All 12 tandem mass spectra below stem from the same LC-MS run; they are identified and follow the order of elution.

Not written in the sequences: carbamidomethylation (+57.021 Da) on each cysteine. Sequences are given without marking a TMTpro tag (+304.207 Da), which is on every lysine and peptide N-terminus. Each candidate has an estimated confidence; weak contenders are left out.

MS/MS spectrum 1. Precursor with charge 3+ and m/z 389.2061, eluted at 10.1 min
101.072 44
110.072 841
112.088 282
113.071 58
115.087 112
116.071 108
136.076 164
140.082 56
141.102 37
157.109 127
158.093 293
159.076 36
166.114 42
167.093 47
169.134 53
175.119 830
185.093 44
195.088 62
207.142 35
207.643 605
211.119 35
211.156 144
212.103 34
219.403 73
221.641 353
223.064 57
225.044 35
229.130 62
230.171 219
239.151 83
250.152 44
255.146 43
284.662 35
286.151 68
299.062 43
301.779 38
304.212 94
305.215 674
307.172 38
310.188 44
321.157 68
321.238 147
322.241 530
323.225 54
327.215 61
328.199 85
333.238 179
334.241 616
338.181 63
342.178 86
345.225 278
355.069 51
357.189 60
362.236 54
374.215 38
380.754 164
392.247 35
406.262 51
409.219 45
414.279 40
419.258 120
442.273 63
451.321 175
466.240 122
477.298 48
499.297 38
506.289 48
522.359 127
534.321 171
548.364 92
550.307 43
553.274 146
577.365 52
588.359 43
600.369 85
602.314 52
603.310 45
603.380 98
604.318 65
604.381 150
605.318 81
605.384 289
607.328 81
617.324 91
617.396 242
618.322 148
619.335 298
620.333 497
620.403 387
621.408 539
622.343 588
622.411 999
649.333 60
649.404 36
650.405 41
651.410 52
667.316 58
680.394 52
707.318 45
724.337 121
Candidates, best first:
* HGNSGAYR - 0.99
Mods: only the fixed ones
Mass error: +0.4 ppm
Bond coverage: 7 of 7
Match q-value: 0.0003
What each peak is:
- 110.07: H immonium
- 112.09: R-NH3 immonium
- 136.08: Y immonium
- 157.11: y1-H2O+
- 158.09: y1-NH3+
- 175.12: y1+
- 221.64: b1++
- 250.15: b2++
- 305.22: whole tag
- 307.17: b3++
- 321.16: y2-NH3+
- 338.18: y2+
- 342.18: b4-NH3++
- 409.22: y3+
- 414.28: a1+
- 442.27: b1+
- 466.24: y4+
- 499.30: b2+
- 553.27: y5+
- 667.32: y6+
- 707.32: y7-NH3+
- 724.34: y7+

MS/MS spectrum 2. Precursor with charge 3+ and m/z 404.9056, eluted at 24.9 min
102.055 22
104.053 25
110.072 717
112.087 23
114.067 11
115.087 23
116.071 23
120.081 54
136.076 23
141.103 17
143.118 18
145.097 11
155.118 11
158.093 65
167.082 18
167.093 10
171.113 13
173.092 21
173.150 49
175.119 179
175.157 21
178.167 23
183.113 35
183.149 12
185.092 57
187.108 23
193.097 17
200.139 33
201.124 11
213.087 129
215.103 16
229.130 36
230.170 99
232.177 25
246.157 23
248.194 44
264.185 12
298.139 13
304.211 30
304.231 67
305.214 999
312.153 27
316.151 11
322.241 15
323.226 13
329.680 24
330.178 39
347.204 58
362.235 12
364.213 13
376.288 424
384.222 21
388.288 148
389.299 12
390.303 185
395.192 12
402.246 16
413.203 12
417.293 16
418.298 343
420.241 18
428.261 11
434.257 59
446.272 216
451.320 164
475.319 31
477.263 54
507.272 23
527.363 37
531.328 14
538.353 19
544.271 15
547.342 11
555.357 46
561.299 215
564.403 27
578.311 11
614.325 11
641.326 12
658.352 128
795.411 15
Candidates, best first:
* LHPDVTAR - 0.99
Mods: only the fixed ones
Mass error: +0.2 ppm
Bond coverage: 7 of 7
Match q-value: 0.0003
What each peak is:
- 110.07: H immonium
- 112.09: R-NH3 immonium
- 145.10: int(TA-CO)
- 158.09: y1-NH3+
- 173.09: int(TA)
- 175.12: y1+
- 183.11: int(VT-H2O)
- 185.09: int(PD-CO)
- 187.11: int(DV-CO)
- 201.12: int(VT)
- 213.09: int(PD)
- 215.10: int(DV)
- 229.13: y2-NH3+
- 246.16: y2+
- 298.14: int(DVT-H2O)
- 305.21: whole tag
- 312.15: int(PDV)
- 316.15: int(DVT)
- 329.68: y6++
- 330.18: y3-NH3+
- 347.20: y3+
- 384.22: b4++
- 390.30: a1+
- 413.20: int(PDVT)
- 418.30: b1+
- 428.26: y4-H2O+
- 446.27: y4+
- 527.36: a2+
- 544.27: y5-NH3+
- 555.36: b2+
- 561.30: y5+
- 641.33: y6-NH3+
- 658.35: y6+
- 795.41: y7+

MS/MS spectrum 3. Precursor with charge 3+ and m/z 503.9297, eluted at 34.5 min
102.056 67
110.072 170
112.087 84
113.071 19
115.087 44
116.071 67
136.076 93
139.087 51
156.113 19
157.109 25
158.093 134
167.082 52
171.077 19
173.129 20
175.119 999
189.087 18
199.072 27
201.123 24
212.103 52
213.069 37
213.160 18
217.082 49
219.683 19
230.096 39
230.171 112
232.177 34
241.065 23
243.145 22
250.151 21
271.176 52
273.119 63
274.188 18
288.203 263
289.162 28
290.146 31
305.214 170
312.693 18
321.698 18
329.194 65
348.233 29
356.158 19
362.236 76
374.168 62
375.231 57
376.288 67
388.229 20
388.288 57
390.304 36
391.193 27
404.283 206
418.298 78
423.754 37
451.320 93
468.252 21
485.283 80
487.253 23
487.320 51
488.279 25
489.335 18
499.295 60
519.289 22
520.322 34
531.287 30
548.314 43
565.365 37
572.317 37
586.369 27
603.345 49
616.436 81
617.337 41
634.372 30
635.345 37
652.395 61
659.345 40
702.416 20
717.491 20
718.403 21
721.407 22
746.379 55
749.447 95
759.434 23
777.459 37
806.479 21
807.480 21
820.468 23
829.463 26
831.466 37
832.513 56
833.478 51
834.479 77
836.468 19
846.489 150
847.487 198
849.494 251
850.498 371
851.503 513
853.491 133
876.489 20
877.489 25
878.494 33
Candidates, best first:
* GWSESSSPNVR - 0.90
Mods: only the fixed ones
Mass error: +8.5 ppm
Bond coverage: 10 of 10
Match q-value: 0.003
What each peak is:
- 102.06: E immonium
- 112.09: R-NH3 immonium
- 157.11: y1-H2O+
- 158.09: y1-NH3+
- 175.12: y1+
- 243.15: y4++
- 274.19: y2+
- 305.21: whole tag
- 362.24: b1+
- 388.23: y3+
- 468.25: y4-NH3+
- 485.28: y4+
- 520.32: a2+
- 548.31: b2+
- 572.32: y5+
- 617.34: b3-H2O+
- 635.35: b3+
- 659.35: y6+
- 746.38: y7+

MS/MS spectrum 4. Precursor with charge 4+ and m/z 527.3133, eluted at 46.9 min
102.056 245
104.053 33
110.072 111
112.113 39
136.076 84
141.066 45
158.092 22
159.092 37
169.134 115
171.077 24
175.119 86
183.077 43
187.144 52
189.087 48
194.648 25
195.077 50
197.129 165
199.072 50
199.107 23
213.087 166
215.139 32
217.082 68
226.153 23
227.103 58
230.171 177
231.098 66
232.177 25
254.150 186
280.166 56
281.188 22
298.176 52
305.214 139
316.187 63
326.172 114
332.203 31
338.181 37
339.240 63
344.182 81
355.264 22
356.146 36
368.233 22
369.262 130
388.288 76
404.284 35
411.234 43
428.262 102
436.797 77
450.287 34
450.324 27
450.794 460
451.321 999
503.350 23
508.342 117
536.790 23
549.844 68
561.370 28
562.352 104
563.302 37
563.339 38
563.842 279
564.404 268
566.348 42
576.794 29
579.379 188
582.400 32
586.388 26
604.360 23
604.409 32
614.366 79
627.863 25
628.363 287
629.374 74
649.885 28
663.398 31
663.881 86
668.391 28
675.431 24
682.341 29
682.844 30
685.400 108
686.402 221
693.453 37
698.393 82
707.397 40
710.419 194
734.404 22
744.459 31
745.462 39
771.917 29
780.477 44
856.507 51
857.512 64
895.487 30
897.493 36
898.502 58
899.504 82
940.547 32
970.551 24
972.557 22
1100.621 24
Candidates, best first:
* KYPEEASELK - 0.99
Mods: only the fixed ones
Mass error: +2.4 ppm
Bond coverage: 8 of 9
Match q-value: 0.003
What each peak is:
- 102.06: E immonium
- 136.08: Y immonium
- 305.21: whole tag
- 356.15: int(PEE)
- 369.26: b1++
- 450.79: b2++
- 451.32: y1+
- 563.84: b4++
- 564.40: y2+
- 628.36: b5++
- 663.88: b6++
- 675.43: y3-H2O+
- 693.45: y3+
- 698.39: b7-H2O++
- 707.40: b7++
- 771.92: b8++
- 780.48: y4+

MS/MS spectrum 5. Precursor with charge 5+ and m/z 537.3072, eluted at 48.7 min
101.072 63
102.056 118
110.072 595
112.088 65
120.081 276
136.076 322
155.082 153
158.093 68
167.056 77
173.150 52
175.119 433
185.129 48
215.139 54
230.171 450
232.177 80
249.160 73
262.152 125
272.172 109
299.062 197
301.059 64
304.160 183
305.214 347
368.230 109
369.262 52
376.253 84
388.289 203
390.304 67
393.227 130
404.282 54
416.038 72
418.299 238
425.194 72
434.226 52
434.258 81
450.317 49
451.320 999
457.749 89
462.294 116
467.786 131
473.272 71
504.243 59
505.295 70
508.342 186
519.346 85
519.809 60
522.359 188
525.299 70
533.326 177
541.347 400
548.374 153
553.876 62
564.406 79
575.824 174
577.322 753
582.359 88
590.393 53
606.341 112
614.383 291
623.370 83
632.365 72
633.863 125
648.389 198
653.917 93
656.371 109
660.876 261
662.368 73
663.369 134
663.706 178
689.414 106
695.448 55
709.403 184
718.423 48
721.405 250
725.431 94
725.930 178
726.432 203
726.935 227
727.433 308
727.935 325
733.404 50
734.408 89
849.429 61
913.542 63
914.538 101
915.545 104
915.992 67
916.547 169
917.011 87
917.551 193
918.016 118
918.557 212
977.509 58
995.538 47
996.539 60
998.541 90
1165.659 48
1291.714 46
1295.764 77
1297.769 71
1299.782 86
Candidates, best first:
* KGENDLPGLTDTEKPR - 0.90
Mods: only the fixed ones
Mass error: -6.5 ppm
Bond coverage: 10 of 15
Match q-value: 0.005
What each peak is:
- 102.06: E immonium
- 112.09: R-NH3 immonium
- 158.09: y1-NH3+
- 175.12: y1+
- 272.17: y2+
- 305.21: whole tag
- 369.26: b1++
- 462.29: b3++
- 467.79: y5++
- 473.27: y10+++
- 525.30: y6++
- 575.82: y7++
- 632.37: y8++
- 660.88: y9++
- 709.40: y10++
- 916.55: y5-H2O+
- 917.55: y5-H2O+ 13C
- 918.56: y5-H2O+ 13C2

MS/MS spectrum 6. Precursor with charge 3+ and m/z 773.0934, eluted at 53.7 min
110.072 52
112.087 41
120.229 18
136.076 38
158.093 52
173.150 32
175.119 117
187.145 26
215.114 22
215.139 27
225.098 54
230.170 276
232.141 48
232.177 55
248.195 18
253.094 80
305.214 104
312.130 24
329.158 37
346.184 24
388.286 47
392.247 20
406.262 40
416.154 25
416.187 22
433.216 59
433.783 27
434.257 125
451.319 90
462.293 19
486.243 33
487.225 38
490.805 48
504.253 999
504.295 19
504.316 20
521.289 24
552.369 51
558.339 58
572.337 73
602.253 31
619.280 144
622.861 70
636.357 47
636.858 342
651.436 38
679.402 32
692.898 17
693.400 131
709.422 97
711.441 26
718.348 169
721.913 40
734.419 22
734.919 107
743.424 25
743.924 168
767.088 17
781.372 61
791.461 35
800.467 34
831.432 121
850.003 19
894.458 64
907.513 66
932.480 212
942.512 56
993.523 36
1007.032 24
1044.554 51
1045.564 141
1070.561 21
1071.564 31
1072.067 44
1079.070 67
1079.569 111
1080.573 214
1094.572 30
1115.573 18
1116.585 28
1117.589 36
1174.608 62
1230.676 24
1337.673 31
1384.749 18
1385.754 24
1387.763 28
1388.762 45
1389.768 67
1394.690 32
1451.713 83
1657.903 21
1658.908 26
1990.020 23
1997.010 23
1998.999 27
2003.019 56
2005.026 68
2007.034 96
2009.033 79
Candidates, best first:
* EKGGYEITIVDASNGR - 0.99
Mods: only the fixed ones
Mass error: +0.6 ppm
Bond coverage: 15 of 15
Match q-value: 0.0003
What each peak is:
- 112.09: R-NH3 immonium
- 136.08: Y immonium
- 158.09: y1-NH3+
- 175.12: y1+
- 187.15: int(IT-CO)
- 215.11: y2-NH3+
- 215.14: int(IT)
- 232.14: y2+
- 305.21: whole tag
- 329.16: y3-NH3+
- 346.18: y3+
- 406.26: a1+
- 416.19: y4-NH3+
- 433.22: y4+
- 433.78: b2++
- 434.26: b1+
- 462.29: b3++
- 486.24: y5-H2O+
- 487.23: y5-NH3+
- 490.81: b4++
- 504.25: y5+
- 572.34: b5++
- 602.25: y6-NH3+
- 619.28: y6+
- 636.86: b6++
- 693.40: b7++
- 718.35: y7+
- 734.92: b8-H2O++
- 743.92: b8++
- 767.09: precursor-H2O+++
- 791.46: b9-H2O++
- 800.47: b9++
- 831.43: y8+
- 850.00: b10++
- 907.51: b11++
- 932.48: y9+
- 942.51: y15++
- 1045.56: y10+
- 1174.61: y11+
- 1337.67: y12+
- 1394.69: y13+
- 1451.71: y14+

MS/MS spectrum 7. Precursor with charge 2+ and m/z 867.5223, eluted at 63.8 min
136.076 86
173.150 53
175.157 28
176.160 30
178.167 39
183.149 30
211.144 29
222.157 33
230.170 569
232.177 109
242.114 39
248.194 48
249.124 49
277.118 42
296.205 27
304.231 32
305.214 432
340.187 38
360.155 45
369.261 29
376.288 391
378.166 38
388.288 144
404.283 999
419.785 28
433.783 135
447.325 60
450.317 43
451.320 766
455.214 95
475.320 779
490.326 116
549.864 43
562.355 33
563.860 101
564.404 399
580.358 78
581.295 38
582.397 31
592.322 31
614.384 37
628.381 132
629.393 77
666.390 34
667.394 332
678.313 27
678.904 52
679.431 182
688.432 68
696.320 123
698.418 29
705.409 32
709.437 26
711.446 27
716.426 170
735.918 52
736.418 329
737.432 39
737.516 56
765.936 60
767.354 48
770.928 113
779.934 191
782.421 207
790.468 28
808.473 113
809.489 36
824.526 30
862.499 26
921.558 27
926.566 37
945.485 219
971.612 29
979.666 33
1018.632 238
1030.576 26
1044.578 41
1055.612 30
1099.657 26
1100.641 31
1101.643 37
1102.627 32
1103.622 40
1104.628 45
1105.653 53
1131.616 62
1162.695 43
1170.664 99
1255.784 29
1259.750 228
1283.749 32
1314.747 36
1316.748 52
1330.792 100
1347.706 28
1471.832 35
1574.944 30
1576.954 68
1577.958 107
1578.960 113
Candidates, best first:
* VAPGSPLEDIK - 0.99
Mods: only the fixed ones
Mass error: +4.6 ppm
Bond coverage: 9 of 10
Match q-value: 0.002
What each peak is:
- 242.11: int(PGS)
- 305.21: whole tag
- 340.19: int(PLE)
- 376.29: a1+
- 404.28: b1+
- 447.33: a2+
- 451.32: y1+
- 455.21: int(PLED)
- 475.32: b2+
- 564.40: y2+
- 581.30: int(PGSPLE)
- 629.39: b4+
- 679.43: y3+
- 688.43: a5+
- 698.42: b5-H2O+
- 716.43: b5+
- 790.47: y4-H2O+
- 808.47: y4+
- 921.56: y5+
- 926.57: b7+
- 1055.61: b8+
- 1105.65: y7+

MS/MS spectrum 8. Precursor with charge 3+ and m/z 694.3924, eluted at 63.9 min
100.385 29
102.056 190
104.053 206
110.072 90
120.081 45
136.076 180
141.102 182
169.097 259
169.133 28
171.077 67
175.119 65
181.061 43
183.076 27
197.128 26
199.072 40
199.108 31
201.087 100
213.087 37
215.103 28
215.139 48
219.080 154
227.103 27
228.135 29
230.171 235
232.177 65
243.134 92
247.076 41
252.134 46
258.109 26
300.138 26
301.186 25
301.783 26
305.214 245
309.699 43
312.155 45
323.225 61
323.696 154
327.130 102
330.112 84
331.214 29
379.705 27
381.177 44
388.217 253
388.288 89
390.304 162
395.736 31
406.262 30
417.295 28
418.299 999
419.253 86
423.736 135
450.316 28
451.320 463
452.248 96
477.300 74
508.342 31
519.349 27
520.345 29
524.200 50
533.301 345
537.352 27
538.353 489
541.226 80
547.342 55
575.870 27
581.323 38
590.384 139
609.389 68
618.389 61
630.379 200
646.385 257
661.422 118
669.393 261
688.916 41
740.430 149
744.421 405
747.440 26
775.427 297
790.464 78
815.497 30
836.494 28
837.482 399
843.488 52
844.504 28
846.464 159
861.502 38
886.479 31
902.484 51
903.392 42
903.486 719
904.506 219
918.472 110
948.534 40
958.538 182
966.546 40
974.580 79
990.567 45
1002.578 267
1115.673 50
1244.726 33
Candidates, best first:
* NNLEAGVIEPAMSK - 0.99
Mods: only the fixed ones
Mass error: +3.4 ppm
Bond coverage: 11 of 13
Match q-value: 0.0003
What each peak is:
- 102.06: E immonium
- 104.05: M immonium
- 228.14: int(AGV)
- 258.11: int(EAG)
- 300.14: int(PAM)
- 305.21: whole tag
- 419.25: b1+
- 451.32: y1+
- 520.35: y2-H2O+
- 533.30: b2+
- 538.35: y2+
- 618.39: a3+
- 646.39: b3+
- 669.39: y3+
- 740.43: y4+
- 775.43: b4+
- 837.48: y5+
- 846.46: b5+
- 903.49: b6+

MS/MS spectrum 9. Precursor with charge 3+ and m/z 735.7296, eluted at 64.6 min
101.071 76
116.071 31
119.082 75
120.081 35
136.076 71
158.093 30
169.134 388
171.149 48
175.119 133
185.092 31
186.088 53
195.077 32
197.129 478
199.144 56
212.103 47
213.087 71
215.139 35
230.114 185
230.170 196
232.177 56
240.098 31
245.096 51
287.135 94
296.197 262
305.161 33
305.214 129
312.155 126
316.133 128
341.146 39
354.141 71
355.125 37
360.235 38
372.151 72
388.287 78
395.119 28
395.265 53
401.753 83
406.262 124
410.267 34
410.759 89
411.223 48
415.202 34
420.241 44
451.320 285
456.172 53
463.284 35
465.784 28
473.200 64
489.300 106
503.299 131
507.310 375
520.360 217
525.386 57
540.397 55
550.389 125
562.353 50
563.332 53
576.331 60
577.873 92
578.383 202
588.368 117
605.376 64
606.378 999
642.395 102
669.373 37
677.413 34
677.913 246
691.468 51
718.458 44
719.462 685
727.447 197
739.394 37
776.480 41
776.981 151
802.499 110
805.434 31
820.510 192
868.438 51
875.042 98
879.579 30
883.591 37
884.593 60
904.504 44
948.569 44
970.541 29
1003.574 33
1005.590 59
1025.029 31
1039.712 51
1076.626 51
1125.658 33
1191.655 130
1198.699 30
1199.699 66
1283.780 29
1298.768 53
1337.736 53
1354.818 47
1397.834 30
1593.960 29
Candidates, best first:
* DGVYEPDFEKLER - 0.90
Mods: only the fixed ones
Mass error: +2.7 ppm
Bond coverage: 6 of 12
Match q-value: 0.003
What each peak is:
- 120.08: F immonium
- 136.08: Y immonium
- 158.09: y1-NH3+
- 175.12: y1+
- 287.14: y2-NH3+
- 305.21: whole tag
- 420.24: b1+
- 563.33: y6++
- 576.33: b3+
- 669.37: y8++
- 739.39: b4+
- 868.44: b5+
- 1125.66: y6+
- 1337.74: y8+

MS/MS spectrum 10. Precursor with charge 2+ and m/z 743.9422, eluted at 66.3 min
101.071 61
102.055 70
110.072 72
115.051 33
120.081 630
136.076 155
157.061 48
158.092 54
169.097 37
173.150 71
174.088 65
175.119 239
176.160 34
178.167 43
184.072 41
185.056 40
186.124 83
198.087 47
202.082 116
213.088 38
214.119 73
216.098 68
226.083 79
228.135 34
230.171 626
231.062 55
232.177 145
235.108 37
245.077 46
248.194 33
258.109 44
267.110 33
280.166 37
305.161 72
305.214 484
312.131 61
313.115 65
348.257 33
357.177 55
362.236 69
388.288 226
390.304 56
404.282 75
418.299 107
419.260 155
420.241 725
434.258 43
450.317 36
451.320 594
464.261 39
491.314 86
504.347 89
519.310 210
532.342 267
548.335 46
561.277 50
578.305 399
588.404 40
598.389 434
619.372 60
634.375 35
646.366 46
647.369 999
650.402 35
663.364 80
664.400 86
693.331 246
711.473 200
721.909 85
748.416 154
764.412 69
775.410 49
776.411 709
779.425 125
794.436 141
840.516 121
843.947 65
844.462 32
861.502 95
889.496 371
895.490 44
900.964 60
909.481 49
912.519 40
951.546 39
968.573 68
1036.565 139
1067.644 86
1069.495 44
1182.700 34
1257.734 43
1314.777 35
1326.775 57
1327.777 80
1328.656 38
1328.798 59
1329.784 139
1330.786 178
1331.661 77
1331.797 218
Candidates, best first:
* DVQEIFK - 0.99
Mods: only the fixed ones
Mass error: +0.7 ppm
Bond coverage: 6 of 6
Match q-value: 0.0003
What each peak is:
- 101.07: Q immonium
- 102.06: E immonium
- 120.08: F immonium
- 228.14: int(VQ)
- 258.11: int(QE)
- 305.21: whole tag
- 357.18: int(VQE)
- 420.24: b1+
- 451.32: y1+
- 491.31: a2+
- 519.31: b2+
- 598.39: y2+
- 619.37: a3+
- 647.37: b3+
- 711.47: y3+
- 748.42: a4+
- 776.41: b4+
- 840.52: y4+
- 861.50: a5+
- 889.50: b5+
- 951.55: y5-NH3+
- 968.57: y5+
- 1036.57: b6+
- 1067.64: y6+

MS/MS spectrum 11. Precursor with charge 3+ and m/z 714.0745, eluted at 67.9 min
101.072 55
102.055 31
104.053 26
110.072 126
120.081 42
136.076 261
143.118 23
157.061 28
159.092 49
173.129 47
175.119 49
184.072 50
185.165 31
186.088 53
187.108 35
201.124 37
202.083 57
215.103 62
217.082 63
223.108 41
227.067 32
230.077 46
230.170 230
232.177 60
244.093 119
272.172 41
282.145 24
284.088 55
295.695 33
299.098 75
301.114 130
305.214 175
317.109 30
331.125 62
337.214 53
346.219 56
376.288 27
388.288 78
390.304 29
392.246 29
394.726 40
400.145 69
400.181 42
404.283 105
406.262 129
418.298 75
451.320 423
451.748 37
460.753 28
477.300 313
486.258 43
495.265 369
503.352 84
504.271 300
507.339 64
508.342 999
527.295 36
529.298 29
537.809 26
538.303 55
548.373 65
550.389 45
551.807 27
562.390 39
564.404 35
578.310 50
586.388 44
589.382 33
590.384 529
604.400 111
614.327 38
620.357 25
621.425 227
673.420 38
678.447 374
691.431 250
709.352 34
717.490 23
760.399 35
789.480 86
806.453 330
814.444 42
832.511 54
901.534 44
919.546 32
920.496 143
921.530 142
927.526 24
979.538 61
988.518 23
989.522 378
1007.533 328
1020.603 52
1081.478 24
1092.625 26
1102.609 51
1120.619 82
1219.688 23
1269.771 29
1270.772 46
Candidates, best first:
* TALTDNSIVDQGLGK - 0.99
Mods: only the fixed ones
Mass error: -0.7 ppm
Bond coverage: 13 of 14
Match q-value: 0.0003
What each peak is:
- 101.07: Q immonium
- 173.13: int(SI-CO)
- 184.07: int(NS-H2O)
- 186.09: int(QG)
- 187.11: int(VD-CO)
- 201.12: int(SI)
- 202.08: int(NS)
- 215.10: int(VD)
- 217.08: int(TD)
- 230.08: int(DN)
- 244.09: int(DQ)
- 299.10: int(DNS-H2O)
- 301.11: int(DQG)
- 305.21: whole tag
- 317.11: int(DNS)
- 331.13: int(TDN)
- 400.18: int(VDQG)
- 406.26: b1+
- 451.32: y1+
- 477.30: b2+
- 508.34: y2+
- 562.39: a3+
- 590.38: b3+
- 604.40: y3-NH3+
- 621.43: y3+
- 673.42: b4-H2O+
- 678.45: y4+
- 691.43: b4+
- 789.48: y5-NH3+
- 806.45: b5+
- 920.50: b6+
- 921.53: y6+
- 979.54: a7+
- 989.52: b7-H2O+
- 1007.53: b7+
- 1020.60: y7+
- 1092.63: a8+
- 1102.61: b8-H2O+
- 1120.62: b8+
- 1219.69: b9+

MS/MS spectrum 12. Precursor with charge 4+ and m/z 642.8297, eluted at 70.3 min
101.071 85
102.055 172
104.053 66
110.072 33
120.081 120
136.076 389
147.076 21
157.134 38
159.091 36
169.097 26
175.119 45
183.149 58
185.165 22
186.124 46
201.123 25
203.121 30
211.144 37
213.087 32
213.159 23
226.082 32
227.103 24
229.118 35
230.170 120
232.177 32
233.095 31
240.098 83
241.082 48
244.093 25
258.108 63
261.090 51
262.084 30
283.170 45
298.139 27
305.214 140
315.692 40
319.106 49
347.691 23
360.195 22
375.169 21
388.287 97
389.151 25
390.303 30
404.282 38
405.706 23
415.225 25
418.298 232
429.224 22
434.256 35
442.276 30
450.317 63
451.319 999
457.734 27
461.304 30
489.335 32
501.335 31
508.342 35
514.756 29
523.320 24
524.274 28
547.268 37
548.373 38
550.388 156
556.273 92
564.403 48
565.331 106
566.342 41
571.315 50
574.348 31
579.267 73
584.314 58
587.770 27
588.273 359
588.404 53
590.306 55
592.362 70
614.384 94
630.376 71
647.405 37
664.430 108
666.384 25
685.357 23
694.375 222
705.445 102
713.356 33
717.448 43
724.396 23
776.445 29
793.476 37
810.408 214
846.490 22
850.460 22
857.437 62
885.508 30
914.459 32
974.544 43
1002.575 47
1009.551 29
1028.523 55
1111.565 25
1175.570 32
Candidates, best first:
* LM(ox)EYGNM(ox)LVMEQENVK - 0.95
Mods: oxidation on M2 and oxidation on M7
Mass error: -1.3 ppm
Bond coverage: 9 of 15
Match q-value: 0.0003
What each peak is:
- 101.07: Q immonium
- 102.06: E immonium
- 104.05: M immonium
- 136.08: Y immonium
- 305.21: whole tag
- 319.11: int(GNM(ox))
- 360.20: int(M(ox)LV)
- 375.17: int(NM(ox)L)
- 389.15: int(MEQ)
- 390.30: a1+
- 418.30: b1+
- 451.32: y1+
- 501.34: b2-CH4SO+
- 550.39: y2+
- 565.33: b2+
- 630.38: b3-CH4SO+
- 647.41: y3-NH3+
- 664.43: y3+
- 666.38: a3+
- 694.38: b3+
- 776.45: y4-NH3+
- 793.48: y4+
- 850.46: b5-CH4SO+
- 857.44: b4+
- 914.46: b5+

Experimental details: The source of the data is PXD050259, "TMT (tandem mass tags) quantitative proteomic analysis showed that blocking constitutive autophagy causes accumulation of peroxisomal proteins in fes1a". Material from Arabidopsis thaliana was analysed. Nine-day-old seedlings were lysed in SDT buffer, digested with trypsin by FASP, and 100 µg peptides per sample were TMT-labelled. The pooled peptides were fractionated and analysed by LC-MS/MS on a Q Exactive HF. Digestion of the proteins employed trypsin. Setup: Q Exactive HF, HCD.